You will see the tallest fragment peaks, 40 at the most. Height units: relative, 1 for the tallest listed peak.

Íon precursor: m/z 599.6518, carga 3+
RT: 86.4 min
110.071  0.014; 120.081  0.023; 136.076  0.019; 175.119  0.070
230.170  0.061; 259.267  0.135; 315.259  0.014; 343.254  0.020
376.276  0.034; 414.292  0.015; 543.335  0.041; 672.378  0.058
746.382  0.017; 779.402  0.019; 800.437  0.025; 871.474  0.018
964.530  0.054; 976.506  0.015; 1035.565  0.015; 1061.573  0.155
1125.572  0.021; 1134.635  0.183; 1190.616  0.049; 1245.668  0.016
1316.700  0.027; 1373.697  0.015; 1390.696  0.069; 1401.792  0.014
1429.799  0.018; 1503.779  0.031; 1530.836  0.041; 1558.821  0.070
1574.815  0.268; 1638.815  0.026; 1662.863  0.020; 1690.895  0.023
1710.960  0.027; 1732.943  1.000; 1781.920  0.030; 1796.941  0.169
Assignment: [TMT6plex]-IAEEAGAVAVM[Oxidation]ALER, carrying a sodium ion in place of a proton (+21.982 Da) at an undetermined site
How sure: 0.40
Observed mass: 1795.934 Da
Marked peaks: y1 at 175.119 | whole tag at 230.170 | a1 at 315.259 | b1 at 343.254 | b2 at 414.292 | b3 at 543.335 | b4 at 672.378 | b6 at 800.437 | b7 at 871.474 | y11-CH4SO at 1061.573 | y11 at 1125.572 | y12-CH4SO at 1190.616 | y14-CH4SO at 1390.696 | p at 1796.941

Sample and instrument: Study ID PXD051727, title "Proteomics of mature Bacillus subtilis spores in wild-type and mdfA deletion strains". Source species: Bacillus subtilis PY79. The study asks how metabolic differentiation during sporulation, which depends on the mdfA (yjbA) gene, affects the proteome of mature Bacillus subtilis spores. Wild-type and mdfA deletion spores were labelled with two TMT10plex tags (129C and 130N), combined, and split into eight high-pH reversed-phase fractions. Proteins were cut into peptides with trypsin. The measurements were made on Orbitrap Fusion.